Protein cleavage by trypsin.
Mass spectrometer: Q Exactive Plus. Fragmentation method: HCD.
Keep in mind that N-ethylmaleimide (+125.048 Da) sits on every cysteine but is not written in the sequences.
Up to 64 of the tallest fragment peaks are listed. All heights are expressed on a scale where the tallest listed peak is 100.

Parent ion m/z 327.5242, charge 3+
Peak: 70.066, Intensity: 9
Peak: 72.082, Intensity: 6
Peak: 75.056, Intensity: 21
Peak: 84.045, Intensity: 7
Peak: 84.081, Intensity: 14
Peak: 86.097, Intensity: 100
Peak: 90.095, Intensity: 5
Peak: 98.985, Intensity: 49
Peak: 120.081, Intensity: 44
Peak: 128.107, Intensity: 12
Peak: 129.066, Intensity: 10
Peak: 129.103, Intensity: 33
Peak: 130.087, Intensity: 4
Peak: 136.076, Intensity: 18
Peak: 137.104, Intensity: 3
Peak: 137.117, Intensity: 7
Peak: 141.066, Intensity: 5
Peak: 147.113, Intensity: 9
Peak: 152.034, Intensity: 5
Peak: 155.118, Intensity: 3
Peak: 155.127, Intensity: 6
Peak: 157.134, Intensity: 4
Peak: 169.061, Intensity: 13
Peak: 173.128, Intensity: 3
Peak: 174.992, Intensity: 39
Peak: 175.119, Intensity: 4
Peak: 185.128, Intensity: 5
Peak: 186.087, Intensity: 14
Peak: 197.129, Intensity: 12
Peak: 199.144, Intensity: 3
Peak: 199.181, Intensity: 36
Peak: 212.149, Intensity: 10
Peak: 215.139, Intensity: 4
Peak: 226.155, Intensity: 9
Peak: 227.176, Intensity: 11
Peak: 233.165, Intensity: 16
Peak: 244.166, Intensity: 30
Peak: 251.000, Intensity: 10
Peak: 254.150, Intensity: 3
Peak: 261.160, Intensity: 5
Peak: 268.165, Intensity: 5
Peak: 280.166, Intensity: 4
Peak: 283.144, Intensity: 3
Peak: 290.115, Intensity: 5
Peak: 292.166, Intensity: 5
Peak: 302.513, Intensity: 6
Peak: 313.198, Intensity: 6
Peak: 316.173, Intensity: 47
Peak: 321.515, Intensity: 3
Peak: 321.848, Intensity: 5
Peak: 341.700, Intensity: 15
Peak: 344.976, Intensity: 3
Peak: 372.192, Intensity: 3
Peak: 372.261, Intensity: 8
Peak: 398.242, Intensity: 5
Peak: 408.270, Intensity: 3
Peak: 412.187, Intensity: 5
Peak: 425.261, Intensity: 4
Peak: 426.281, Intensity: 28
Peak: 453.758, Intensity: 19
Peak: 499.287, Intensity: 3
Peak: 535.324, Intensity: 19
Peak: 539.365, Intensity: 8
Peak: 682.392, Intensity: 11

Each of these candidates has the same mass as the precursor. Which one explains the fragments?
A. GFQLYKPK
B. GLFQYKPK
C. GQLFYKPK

Answer C: GQLFYKPK. Ion matches (b and y): 5 for A, 5 for B and 9 for C.

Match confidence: confident, 99%
What each peak is: 147.113 is y1; 244.166 is y2; 372.261 is y3; 535.324 is y4; 268.165 is y4++; 682.392 is y5; 341.700 is y5++; 398.242 is y6++; 186.087 is b2; 129.103 is y1-H2O; 130.087 is y1-NH3; 226.155 is y2-H2O; 453.758 is y7-NH3++; 169.061 is b2-NH3; 321.848 is precursor-NH3+++; 233.165 is int(LF-CO); 261.160 is int(LF); 292.166 is int(YK); 70.066 is immonium P; 84.045 is immonium Q-NH3; 84.081 is immonium K-NH3; 86.097 is immonium L/I; 120.081 is immonium F; 136.076 is immonium Y